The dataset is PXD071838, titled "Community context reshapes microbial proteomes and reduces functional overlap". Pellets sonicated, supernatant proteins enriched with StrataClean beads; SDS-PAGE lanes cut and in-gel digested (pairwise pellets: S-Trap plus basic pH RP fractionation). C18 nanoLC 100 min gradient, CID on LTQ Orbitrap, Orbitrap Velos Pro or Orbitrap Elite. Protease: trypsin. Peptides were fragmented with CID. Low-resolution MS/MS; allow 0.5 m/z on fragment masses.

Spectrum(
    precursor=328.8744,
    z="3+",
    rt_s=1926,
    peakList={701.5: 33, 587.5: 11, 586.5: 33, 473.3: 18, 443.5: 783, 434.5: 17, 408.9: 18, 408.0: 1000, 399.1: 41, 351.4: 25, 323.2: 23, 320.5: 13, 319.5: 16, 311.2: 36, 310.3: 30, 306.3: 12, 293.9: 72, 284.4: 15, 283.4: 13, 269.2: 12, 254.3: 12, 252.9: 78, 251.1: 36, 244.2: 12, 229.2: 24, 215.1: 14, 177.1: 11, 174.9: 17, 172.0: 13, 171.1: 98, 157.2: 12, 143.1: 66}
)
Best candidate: VAIDLTKPK
Match probability: 99%
Elemental formula: C45H81N11O13
Precursor error: -0.2 ppm
Explained intensity: 82%
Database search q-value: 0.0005
Organism: Butyrivibrio fibrisolvens
Residues whose order the peaks leave open: L5-K9
Peaks accounted for:
m/z 143.1: a2+
m/z 171.1: b2+
m/z 293.9: y5++
m/z 323.2: p-H2O+++
m/z 351.4: y6++
m/z 408.0: y7++
m/z 443.5: y8++
m/z 586.5: y5+
m/z 587.5: y5+ M+1
m/z 701.5: y6+